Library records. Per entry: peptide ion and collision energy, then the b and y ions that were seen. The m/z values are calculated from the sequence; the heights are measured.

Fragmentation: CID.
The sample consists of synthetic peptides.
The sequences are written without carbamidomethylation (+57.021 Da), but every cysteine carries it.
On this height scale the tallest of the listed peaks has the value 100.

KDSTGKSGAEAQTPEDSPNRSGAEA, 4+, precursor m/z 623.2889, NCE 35
219.098 1 y2
244.129 1 b2
245.119 1 b5^2
254.464 1 b8^3
278.143 1 b9^3
290.135 1 y3
309.166 1 b6^2
331.161 1 b3
344.837 1 b11^3
347.156 1 y4
352.670 1 y7^2
352.682 1 b7^2
401.196 6 y8^2
421.205 1 b13^3
432.209 1 b4
434.188 1 y5
444.712 1 y9^2
481.233 1 b10^2
489.230 1 b5
496.571 2 b15^3
502.226 1 y10^2
516.751 1 b11^2
534.913 2 b16^3
563.924 8 b17^3
580.781 2 b12^2
590.289 1 y6
596.275 1 b18^3
615.273 6 y12^2
617.325 1 b6
631.305 5 b13^2
634.289 1 b19^3
665.797 1 y13^2
667.975 1 y20^3
686.323 5 b20^3
686.982 2 y21^3
704.332 1 y7
704.357 1 b7
715.333 4 b21^3
720.665 1 y22^3
734.340 5 b22^3
744.352 4 b15^2
765.345 1 y15^2
788.018 1 y24^3
801.034 1 b24^3
801.385 100 y8
801.866 100 b16^2
829.866 1 y16^2
845.382 9 b17^2
888.417 1 y9
893.896 1 y18^2
893.908 1 b18^2
937.412 1 y19^2
950.930 1 b19^2
961.458 1 b10
1001.459 1 y20^2
1003.444 1 y10
1028.980 1 b20^2
1029.970 1 y21^2
1032.496 1 b11
1080.494 1 y22^2
1101.007 1 b22^2
1132.487 1 y11
1160.554 1 b12
1229.539 1 y12
1261.602 1 b13

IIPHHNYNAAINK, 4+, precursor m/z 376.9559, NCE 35
131.081 1 y2^2
147.113 7 y1
187.624 4 y3^2
200.120 2 b5^3
223.142 4 y4^2
227.175 13 b2
231.147 1 b4^2
238.134 1 b6^3
258.661 2 y5^2
261.156 15 y2
292.489 1 b7^3
315.682 2 y6^2
324.228 1 b3
330.503 13 b8^3
348.846 1 y9^3
354.182 32 b9^3
374.240 1 y3
394.532 1 y10^3
397.214 1 y7^2
415.556 1 b11^3
426.883 100 y11^3
438.230 2 b7^2
445.277 21 y4
453.570 3 b12^3
454.235 3 y8^2
461.287 1 b4
464.577 4 y12^3
495.251 23 b8^2
516.314 4 y5
522.765 4 y9^2
530.770 85 b9^2
566.288 14 b10^2
591.294 1 y10^2
598.346 1 b5
622.830 1 b11^2
630.357 1 y6
679.852 1 b12^2
696.363 1 y12^2
712.389 1 b6
793.420 1 y7
875.452 1 b7

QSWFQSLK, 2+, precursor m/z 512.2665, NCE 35
147.113 10 y1
216.098 6 b2
260.197 20 y2
311.682 3 y5^2
347.229 58 y3
402.177 15 b3
404.721 44 y6^2
448.237 17 y7^2
475.287 100 y4
549.246 6 b4
622.356 83 y5
677.304 12 b5
764.336 14 b6
808.435 47 y6
877.420 16 b7
895.467 23 y7

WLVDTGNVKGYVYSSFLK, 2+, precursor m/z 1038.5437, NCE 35
300.171 6 b2
399.239 8 b3
407.265 10 y3
494.297 11 y4
507.274 1 b9^2
514.266 14 b4
532.277 3 y9^2
581.329 20 y5
596.324 2 y10^2
615.314 8 b5
617.317 2 b11^2
672.335 4 b6
702.880 5 y12^2
731.390 5 y13^2
744.393 46 y6
748.383 6 b13^2
781.914 95 y14^2
786.378 10 b7
835.415 3 b15^2
839.428 59 y15^2
843.461 30 y7
885.446 33 b8
888.962 93 y16^2
945.504 8 y17^2
965.491 8 b17^2
1006.524 34 y8
1013.541 12 b9
1063.546 100 y9
1070.563 6 b10
1191.641 78 y10
1233.626 18 b11
1290.709 18 y11
1332.695 23 b12
1404.752 14 y12
1461.774 35 y13
1495.758 14 b13
1562.821 36 y14
1582.790 6 b14
1669.822 6 b15
1677.848 24 y15
1776.917 9 y16
1816.891 7 b16
1929.974 4 b17

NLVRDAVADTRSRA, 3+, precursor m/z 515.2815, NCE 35
167.098 1 y3^2
228.134 3 b2
242.156 2 b4^2
245.148 1 y4^2
246.156 1 y2
295.672 100 y5^2
327.203 6 b3
333.188 4 y3
353.186 2 y6^2
420.240 1 b8^2
438.238 2 y8^2
473.757 12 y9^2
483.304 4 b4
489.289 10 y4
528.278 1 b10^2
531.270 2 y10^2
590.337 1 y5
598.331 6 b5
606.328 1 b11^2
609.321 1 y11^2
649.844 1 b12^2
658.855 1 y12^2
669.368 3 b6
705.364 1 y6
715.397 1 y13^2
727.895 4 b13^2
768.436 1 b7
776.401 1 y7
839.473 1 b8
875.469 1 y8
954.500 38 b9
1211.649 1 b11

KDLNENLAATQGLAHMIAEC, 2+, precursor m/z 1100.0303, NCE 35
308.091 1 y2
357.213 2 b3
379.128 4 y3
471.256 3 b4
492.212 2 y4
565.260 3 y10^2
600.299 9 b5
623.253 10 y5
628.318 1 b12^2
651.302 4 y12^2
684.859 1 b13^2
714.342 9 b6
720.378 1 b14^2
743.363 1 y14^2
760.312 26 y6
788.908 27 b15^2
800.385 3 y15^2
827.426 22 b7
831.349 23 y7
854.428 43 b16^2
898.463 28 b8
910.970 86 b17^2
921.927 16 y17^2
944.433 7 y8
946.488 65 b18^2
969.500 31 b9
978.469 11 y18^2
1001.454 55 y9
1011.010 100 b19^2
1070.548 19 b10
1129.513 5 y10
1198.606 16 b11
1230.561 40 y11
1255.628 6 b12
1301.598 52 y12
1368.712 23 b13
1372.635 45 y13
1439.749 34 b14
1485.719 17 y14
1576.808 20 b15
1599.762 12 y15
1707.848 11 b16
1728.804 4 y16
1820.932 5 b17
1842.847 4 y17
1891.969 2 b18
1955.931 2 y18